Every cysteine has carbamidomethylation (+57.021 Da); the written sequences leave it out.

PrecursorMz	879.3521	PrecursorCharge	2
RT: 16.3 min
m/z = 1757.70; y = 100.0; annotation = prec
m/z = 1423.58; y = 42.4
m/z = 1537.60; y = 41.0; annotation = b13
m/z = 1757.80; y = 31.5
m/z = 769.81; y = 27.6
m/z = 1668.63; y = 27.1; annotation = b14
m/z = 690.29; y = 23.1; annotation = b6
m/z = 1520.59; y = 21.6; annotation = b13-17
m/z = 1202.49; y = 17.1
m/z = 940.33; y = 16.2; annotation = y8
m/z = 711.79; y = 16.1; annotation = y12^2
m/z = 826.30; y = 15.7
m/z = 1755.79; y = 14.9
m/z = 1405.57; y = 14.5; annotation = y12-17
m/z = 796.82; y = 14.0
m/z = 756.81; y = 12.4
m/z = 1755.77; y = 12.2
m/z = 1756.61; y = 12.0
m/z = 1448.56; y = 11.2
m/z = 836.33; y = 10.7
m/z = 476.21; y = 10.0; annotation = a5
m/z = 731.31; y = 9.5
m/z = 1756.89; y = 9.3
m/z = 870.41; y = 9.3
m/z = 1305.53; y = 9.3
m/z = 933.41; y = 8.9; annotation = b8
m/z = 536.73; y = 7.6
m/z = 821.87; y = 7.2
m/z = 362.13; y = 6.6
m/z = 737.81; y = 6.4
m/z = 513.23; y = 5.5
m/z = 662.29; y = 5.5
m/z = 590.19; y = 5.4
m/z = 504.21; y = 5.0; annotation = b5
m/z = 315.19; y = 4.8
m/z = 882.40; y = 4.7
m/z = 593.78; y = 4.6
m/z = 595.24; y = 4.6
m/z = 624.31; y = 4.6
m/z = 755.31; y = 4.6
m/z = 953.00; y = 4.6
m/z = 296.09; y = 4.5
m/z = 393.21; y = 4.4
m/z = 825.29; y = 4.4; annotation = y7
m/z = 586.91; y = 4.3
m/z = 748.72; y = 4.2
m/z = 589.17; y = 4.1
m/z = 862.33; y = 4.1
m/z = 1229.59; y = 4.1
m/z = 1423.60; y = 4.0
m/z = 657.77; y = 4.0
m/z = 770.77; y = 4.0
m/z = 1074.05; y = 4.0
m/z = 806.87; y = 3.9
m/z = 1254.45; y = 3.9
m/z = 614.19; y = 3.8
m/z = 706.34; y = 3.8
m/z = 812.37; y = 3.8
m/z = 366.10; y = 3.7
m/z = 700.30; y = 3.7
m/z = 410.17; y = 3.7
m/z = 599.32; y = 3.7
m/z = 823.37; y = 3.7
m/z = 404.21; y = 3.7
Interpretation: GYDPAWKDPNM(ox)DMMA 40%; or GYDPAWKDPNMDM(ox)MA 30%; or GYDPAWKDPNMDMM(ox)A 25%
The peaks do not settle the modification site.
Organism: Akkermansia muciniphila

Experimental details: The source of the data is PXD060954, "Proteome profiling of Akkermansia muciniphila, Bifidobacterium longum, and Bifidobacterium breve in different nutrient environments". Sample origin: Akkermansia muciniphila ATCC BAA-835. Digestion: trypsin. The mass spectrometer used for acquisition was timsTOF Pro.